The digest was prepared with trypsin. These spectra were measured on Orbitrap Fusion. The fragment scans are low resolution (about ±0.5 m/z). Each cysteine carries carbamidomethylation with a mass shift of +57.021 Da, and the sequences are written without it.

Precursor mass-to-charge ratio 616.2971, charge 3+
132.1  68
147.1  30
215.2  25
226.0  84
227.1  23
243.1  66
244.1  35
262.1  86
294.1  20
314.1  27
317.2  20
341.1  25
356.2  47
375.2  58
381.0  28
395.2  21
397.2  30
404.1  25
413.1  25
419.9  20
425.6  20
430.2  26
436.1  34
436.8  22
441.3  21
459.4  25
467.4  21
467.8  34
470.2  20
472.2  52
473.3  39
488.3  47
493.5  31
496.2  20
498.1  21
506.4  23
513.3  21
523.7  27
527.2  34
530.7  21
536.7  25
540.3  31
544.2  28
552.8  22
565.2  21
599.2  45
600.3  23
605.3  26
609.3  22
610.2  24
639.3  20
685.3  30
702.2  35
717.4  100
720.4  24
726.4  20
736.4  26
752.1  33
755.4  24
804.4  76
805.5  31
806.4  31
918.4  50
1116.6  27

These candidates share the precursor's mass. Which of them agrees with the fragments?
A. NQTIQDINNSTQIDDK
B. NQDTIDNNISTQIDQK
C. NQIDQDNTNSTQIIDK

Candidate C: NQIDQDNTNSTQIIDK.

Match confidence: 99%
Peaks accounted for:
* 717.4 = y6
* 262.1 = y2
* 804.4 = y7
* 243.1 = b2
* 375.2 = y3
* 918.4 = y8
* 488.3 = y4
* 356.2 = b3
* 599.2 = b5
* 805.5 = y7 13C
* 147.1 = y1
* 1116.6 = y10-NH3
* 215.2 = a2
* 610.2 = parent-H2O^3+
* 600.3 = b5 13C
* 513.3 = b9-H2O^2+
* 470.2 = y4-H2O